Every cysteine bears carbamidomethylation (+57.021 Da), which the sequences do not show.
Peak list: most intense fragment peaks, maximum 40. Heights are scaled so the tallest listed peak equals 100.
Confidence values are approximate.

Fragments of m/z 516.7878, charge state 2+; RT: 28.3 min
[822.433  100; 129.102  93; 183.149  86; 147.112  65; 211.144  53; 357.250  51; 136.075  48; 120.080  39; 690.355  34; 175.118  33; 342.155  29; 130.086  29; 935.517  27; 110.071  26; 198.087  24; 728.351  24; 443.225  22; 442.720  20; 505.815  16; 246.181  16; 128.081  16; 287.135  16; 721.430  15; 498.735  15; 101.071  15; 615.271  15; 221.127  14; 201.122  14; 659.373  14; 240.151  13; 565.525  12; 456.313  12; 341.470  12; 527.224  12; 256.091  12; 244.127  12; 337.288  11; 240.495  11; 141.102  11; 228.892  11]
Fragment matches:
immonium Q	101.071
y1-H2O	129.102
y1-NH3	130.086
immonium Y	136.075
y1	147.112
a2	183.149
b2	211.144
y3	357.250
b4-H2O	443.225
y6	659.373
y7	822.433
y8	935.517
Putative peptide: PLYSSQPLK
Reliability: confident
Elemental formula: C48H77N11O14 | Mass error: -4.0 ppm | Intensity explained: 55% | Backbone bonds with an ion: 5 of 8 | Protein's organism: Flavobacterium johnsoniae | Precursor neutral mass: 1031.561 Da | Stretches of unproven order: S4-Q6, P7-L8

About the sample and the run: Sample organism: Flavobacterium johnsoniae UW101. Experimental condition: strain: UW101; extract: SDS-PAGE gel bands, trypsin digest. Proteins were proteolysed with trypsin. Which instrument? Orbitrap Fusion Lumos.